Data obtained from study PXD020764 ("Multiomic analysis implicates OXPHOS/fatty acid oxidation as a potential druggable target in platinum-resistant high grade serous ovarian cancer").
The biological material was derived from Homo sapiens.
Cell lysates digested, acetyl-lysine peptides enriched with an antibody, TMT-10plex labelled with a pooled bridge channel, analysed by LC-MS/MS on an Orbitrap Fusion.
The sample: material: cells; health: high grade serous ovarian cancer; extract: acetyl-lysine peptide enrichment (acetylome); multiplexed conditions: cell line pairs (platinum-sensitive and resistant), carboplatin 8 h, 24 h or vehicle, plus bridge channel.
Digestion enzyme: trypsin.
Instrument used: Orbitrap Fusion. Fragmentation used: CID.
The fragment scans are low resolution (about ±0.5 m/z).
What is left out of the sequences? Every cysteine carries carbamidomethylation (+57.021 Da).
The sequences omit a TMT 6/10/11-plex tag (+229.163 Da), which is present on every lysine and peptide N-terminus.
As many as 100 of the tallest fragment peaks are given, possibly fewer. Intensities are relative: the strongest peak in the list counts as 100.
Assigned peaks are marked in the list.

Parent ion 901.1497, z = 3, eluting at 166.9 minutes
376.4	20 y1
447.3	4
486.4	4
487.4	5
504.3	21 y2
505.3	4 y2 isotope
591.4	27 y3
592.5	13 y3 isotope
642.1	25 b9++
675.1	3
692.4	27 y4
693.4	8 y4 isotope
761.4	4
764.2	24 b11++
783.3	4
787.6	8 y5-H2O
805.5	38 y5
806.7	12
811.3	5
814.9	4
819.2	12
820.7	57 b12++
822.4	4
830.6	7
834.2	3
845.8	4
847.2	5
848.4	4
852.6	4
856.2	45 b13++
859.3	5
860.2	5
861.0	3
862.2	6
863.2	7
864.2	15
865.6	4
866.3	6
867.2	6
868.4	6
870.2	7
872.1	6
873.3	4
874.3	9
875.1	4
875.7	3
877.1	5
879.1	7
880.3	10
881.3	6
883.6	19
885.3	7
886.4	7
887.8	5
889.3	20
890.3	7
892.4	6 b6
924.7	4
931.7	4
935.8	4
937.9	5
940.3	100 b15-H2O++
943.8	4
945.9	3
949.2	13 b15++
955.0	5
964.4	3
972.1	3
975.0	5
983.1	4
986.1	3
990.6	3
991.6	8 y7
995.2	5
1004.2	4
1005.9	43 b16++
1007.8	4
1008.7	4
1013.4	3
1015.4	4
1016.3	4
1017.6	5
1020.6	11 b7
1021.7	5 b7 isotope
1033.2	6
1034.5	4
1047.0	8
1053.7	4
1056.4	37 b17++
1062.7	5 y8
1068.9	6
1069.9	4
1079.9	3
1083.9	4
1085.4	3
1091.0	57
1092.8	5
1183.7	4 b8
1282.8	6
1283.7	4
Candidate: YAVDDVQYVDEIASVLTSQK
How sure: near certain, 99%
Runners-up: none
Mods: only the fixed ones
Calculated mass: 2700.4264 Da
Explained intensity: 53%
Backbone bonds with an ion: 12 of 19
Order not fixed by the main ion series: Y1-V6, D10-E11, S14-V15